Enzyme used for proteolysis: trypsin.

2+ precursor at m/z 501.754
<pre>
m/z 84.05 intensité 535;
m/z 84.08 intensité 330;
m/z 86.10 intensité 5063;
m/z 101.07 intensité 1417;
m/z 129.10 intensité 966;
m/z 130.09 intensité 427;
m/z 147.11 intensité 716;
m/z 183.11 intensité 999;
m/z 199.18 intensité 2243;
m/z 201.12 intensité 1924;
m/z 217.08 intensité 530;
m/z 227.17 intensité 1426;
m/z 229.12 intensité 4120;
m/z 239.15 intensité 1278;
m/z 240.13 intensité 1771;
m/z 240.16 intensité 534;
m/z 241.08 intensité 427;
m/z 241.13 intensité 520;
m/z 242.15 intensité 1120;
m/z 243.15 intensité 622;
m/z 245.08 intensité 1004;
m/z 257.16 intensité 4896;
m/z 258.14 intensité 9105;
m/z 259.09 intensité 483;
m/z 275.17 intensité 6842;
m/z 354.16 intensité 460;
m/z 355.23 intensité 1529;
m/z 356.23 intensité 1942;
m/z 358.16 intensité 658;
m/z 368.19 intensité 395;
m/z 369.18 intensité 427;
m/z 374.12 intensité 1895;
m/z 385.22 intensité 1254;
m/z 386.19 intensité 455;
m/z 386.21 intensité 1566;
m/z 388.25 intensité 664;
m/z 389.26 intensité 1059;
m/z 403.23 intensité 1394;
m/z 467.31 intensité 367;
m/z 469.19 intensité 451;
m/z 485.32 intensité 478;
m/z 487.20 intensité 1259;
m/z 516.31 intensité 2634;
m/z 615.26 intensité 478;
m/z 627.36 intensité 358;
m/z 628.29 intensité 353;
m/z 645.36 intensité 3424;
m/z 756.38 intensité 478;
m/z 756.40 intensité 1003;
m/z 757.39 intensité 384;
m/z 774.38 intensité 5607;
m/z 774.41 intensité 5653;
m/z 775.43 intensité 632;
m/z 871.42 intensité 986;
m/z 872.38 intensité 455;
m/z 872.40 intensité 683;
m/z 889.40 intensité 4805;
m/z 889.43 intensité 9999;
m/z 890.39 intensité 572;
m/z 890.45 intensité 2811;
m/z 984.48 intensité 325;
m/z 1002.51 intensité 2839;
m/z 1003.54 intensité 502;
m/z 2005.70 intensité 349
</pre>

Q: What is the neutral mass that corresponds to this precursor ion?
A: The expression (m/z − 1.00728) × 2 evaluates to 1001.493 Da.

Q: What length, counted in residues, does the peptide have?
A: Residues: 8.

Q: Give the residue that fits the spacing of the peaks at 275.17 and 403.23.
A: Here the gap is 128.06, a match for glutamine (Q) with its residue mass of 128.06.

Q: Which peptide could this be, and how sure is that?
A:
1. IDEELQQK	high, 99%

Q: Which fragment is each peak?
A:
101.07 → imm. Q
129.10 → y1-18
130.09 → y1-17
147.11 → y1
201.12 → a2
217.08 → int. DE-28
229.12 → b2
242.15 → int. LQ
245.08 → int. DE
257.16 → y2-18
258.14 → y2-17
275.17 → y2
358.16 → b3
374.12 → int. DEE
385.22 → y3-18
386.21 → y3-17
403.23 → y3
469.19 → b4-18
487.20 → b4
516.31 → y4
627.36 → y5-18
645.36 → y5
756.38 → y6-18
774.41 → y6
871.42 → y7-18
872.40 → y7-17
889.43 → y7
1002.51 → p

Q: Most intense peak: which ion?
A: The ion y7 gives the peak at m/z 889.43; it corresponds to the last 7 residues (DEELQQK), charge 1+.

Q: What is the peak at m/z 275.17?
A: It is y2 at m/z 275.17: the last 2 residues (QK), charge 1+.

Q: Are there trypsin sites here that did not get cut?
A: Missed cleavages: none.

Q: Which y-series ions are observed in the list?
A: y1, y2, y3, y4, y5, y6 and y7.